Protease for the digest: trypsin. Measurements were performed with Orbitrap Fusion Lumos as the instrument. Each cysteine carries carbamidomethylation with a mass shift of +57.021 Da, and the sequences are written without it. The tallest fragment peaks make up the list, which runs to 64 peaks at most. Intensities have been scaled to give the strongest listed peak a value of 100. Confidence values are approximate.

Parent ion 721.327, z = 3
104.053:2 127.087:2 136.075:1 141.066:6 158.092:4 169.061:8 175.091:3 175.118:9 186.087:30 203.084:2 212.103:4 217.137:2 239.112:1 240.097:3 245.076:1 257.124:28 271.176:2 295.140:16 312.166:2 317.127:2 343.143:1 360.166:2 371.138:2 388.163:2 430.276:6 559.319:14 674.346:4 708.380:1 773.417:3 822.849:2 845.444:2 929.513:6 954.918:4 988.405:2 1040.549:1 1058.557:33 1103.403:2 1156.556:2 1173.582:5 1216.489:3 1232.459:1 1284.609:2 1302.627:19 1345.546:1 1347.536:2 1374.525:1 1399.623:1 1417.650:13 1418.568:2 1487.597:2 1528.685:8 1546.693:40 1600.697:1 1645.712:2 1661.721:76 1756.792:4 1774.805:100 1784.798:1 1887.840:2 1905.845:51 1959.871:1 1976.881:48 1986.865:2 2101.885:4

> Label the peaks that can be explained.
1774.81 y15, 1661.72 y14, 1905.85 y16, 1976.88 y17, 1546.69 y13, 1058.56 y9, 186.09 b2, 257.12 b3, 1302.63 y11, 559.32 y5, 1417.65 y12, 175.12 y1, 1528.69 y13-H2O, 169.06 b2-NH3, 430.28 y4, 929.51 y8, 1173.58 y10, 158.09 a2, 1756.79 y15-H2O, 674.35 y6, 773.42 y7, 240.10 b3-NH3, 175.09 internal AM-CO, 203.08 internal AM, 1284.61 y11-H2O, 1887.84 y16-H2O, 271.18 y2-NH3, 104.05 M immonium, 388.16 b4, 317.13 internal NAM, 1156.56 y10-NH3, 822.85 y14-NH3 2+, 371.14 b4-NH3, 239.11 b3-H2O, 1040.55 y9-H2O, 245.08 internal DE, 1959.87 y17-NH3

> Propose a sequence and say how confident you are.
ANAMLDEDEDERVDEAALR
Chance of being right: 0.99

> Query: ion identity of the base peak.
m/z: 1774.805 | Ion: y15 | Description: the last 15 residues (LDEDEDERVDEAALR), charge 1+

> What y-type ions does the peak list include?
y1, y4, y5, y6, y7, y8, y9, y10, y11, y12, y13, y14, y15, y16 and y17.

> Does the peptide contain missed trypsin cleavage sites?
The number of missed sites is 1: after R12.